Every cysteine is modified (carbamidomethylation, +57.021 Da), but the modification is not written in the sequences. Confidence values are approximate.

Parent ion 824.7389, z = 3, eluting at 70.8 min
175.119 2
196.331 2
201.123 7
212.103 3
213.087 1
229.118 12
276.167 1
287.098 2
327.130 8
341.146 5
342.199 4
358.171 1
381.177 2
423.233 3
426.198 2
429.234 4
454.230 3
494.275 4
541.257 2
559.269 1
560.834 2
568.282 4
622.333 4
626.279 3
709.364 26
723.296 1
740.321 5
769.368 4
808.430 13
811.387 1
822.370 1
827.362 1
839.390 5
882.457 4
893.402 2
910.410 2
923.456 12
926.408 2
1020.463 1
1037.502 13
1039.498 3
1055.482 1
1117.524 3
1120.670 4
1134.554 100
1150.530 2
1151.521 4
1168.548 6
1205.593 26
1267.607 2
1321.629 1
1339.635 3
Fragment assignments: y1 (175.12); a2 (201.12); int. PN (212.10); int. PD (213.09); b2 (229.12); y2 (276.17); int. GDN (287.10); int. PND (327.13); int. PDQ (341.15); b3 (342.20); y3 (423.23); int. PNDV (426.20); b4 (429.23); int. PDQL (454.23); y4 (494.28); y10-NH3^2 (559.27); y5 (622.33); int. PDQLGD (626.28); y6 (709.36); b7 (769.37); y7 (808.43); b8 (882.46); y8 (923.46); y9-NH3 (1020.46); y9 (1037.50); y10-NH3 (1117.52); y10 (1134.55); b11-H2O (1150.53); b11-NH3 (1151.52); b11 (1168.55); y11 (1205.59); b12 (1267.61); b13-NH3 (1321.63)
Leading candidate: VELSPDQLGDNVAPNDVSQAFTR
Confidence: very strong
Modifications: none
Elemental formula: C105H166N30O39
Theoretical neutral mass: 2471.1928 Da
Error: +0.8 ppm
Bond coverage: 17 of 22
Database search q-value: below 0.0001
Protein: Ribitol kinase (SMACR_02408, A0A8S8ZFG8)
Protein's organism: Sordaria macrospora
Stretches of unproven order: V1-E2, P5-Q7, G9-N11

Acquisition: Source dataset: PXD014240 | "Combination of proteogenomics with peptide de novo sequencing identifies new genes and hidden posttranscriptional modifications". Organism: Sordaria macrospora. Conditions of this sample: strain: R19027 (wild type); genotype: wild type; genome: PRJNA391581; material: mycelium; time: 7 days; medium: BMM liquid medium; method: trypsin digestion, pH 8. Protein cleavage by trypsin.